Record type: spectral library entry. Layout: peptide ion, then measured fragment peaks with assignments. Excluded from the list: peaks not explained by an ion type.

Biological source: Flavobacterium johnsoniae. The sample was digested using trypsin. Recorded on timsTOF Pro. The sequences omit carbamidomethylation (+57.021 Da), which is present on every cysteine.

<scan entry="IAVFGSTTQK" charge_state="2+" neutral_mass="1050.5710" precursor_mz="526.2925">
<mz_array>256.20 258.14 284.20 359.19 376.22 384.70 434.23 477.26 564.29 604.29 621.32 750.37 768.39 867.46 938.50</mz_array>
<intensity_array>18 18 132 16 92 52 58 68 73 17 713 58 1000 502 336</intensity_array>
<assignment>"a3" "y2-NH3" "b3" "y3-NH3" "y3" "y7++" "y8++" "y4" "y5" "y6-NH3" "y6" "y7-H2O" "y7" "y8" "y9"</assignment>
</scan>
Match confidence: confident

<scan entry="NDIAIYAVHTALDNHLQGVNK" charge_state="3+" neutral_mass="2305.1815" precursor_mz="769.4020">
<mz_array>325.15 343.16 396.19 397.17 414.20 527.28 545.30 655.35 655.85 658.40 756.39 763.39 808.93 947.01 982.53 1024.53 1039.08 1080.55 1779.93 1964.03</mz_array>
<intensity_array>152 350 123 100 519 194 175 115 154 138 113 152 310 102 310 113 421 94 464 1000</intensity_array>
<assignment>"b3-H2O" "b3" "b4-H2O" "b4-NH3" "b4" "b5" "y5" "y12++" "y12++ isotope" "y6" "b14++" "prec-H2O+++" "y15++" "y17++" "y18++" "y9" "y19++" "b20++" "y16" "y18"</assignment>
</scan>
Match confidence: confident